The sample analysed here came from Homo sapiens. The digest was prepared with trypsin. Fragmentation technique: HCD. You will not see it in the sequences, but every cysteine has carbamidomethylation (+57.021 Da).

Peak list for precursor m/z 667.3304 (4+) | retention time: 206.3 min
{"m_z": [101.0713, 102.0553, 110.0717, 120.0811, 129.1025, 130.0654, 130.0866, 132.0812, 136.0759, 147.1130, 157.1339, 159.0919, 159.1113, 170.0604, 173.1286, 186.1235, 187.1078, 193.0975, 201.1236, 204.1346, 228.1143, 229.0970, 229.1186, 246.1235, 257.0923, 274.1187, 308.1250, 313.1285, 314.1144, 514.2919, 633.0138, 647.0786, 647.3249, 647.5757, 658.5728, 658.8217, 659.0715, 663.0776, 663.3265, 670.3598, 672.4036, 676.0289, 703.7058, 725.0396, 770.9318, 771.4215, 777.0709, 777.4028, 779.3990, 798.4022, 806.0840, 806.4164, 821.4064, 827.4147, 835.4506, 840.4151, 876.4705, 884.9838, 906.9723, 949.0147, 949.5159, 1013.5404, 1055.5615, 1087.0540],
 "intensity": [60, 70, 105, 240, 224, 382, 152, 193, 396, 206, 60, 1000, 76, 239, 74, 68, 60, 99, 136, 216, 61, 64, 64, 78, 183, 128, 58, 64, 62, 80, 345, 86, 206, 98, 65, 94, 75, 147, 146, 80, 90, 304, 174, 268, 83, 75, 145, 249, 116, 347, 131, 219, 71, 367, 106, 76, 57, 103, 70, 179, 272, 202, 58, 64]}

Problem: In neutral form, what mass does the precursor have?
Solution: Multiplying (m/z − 1.00728) by 4 gives a neutral mass of 2665.292 Da.

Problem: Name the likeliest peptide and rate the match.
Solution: WSGYM[+15.9949]EGAVEAGERAAREVLNGLGK
Estimated confidence: 0.99
Alternatives: n/a

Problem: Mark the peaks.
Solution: 147.1130 [y1], 204.1346 [y2], 159.1113 [y3++], 770.9318 [y15++], 514.2919 [y15+++], 835.4506 [y16++], 884.9838 [y17++], 949.0147 [y19++], 633.0138 [y19+++], 1013.5404 [y20++], 676.0289 [y20+++], 1087.0540 [y21++], 725.0396 [y21+++], 779.3990 [y22+++], 798.4022 [y23+++], 827.4147 [y24+++], 274.1187 [b2], 129.1025 [y1-H2O], 130.0866 [y1-NH3], 186.1235 [y2-H2O], 187.1078 [y2-NH3], 876.4705 [y17-NH3++], 313.1285 [b3-H2O], 246.1235 [a2], 663.0776 [p-NH3++++], 201.1236 [int. VE-CO], 229.1186 [int. VE], 308.1250 [int. SGY], 102.0553 [immonium E], 136.0759 [immonium Y], 159.0919 [immonium W], 663.3265 [p-NH3++++ 13C], 949.5159 [y19++ 13C]

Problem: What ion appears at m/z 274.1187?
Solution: The signal at m/z 274.1187 is annotated b2: the first 2 residues (WS), charge 1+.